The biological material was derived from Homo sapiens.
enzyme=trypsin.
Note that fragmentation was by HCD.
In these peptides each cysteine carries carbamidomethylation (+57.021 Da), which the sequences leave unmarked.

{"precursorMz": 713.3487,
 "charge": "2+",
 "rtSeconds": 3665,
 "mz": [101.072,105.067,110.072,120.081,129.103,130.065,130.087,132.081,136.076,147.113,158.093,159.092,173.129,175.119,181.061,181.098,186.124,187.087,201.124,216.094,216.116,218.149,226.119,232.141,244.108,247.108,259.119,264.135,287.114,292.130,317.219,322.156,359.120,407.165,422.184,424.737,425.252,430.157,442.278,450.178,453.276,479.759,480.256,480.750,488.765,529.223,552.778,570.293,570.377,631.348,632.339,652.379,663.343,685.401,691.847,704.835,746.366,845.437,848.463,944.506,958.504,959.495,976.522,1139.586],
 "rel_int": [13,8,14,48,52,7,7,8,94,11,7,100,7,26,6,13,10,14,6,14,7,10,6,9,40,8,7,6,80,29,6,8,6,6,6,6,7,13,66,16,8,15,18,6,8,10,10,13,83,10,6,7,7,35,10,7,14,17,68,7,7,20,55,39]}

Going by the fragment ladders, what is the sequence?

From precursor m/z 713.3487 and charge 2+, the neutral mass comes to 1424.683 Da.

y series, read from the C-terminus, beginning at water plus a proton (19.018):
y1 175.119: +156.101 = R
y2 232.141: +57.022 = G
y4 442.278: +210.137 = maybe L/I + P; order not shown
y5 570.377: +128.099 = K
y6 685.401: +115.024 = D
y7 848.463: +163.062 = Y
y8 976.522: +128.059 = Q
y9 1139.586: +163.064 = Y
From: last y ion; to: whole peptide (MH+); difference: 286.10 = a gap, not read here

Reading the b ions from the N-terminus, with a proton (1.007) as the start:
b? 287.114: +286.107 = a gap, not read here
b? 450.178: +163.064 = Y

From these steps alone: [gap 286.107]YQYDK[gap 210.137]GR.

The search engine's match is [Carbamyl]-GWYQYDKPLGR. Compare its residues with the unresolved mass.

286.107: [Carbamyl]-GW, 286.107 by calculation
210.137: PL, 210.137 by calculation
The whole peptide comes to 1424.684 Da, against 1424.683 measured.

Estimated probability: 99%
Peak identities: imm Q at 101.072, imm Y at 136.076, y1-17 at 158.093, imm W at 159.092, y1 at 175.119, y2 at 232.141, a2 at 259.119, internal YQ-28 at 264.135, b2 at 287.114, internal YQ at 292.130, a3 at 422.184, y7^2 at 424.737, y4-17 at 425.252, y4 at 442.278, b3 at 450.178, y8-18^2 at 479.759, y8-17^2 at 480.256, y8^2 at 488.765, y9^2 at 570.293, y5 at 570.377, y10^2 at 663.343, y6 at 685.401, parent-17^2 at 704.835, y7 at 848.463, y8-18 at 958.504, y8-17 at 959.495, y8 at 976.522, y9 at 1139.586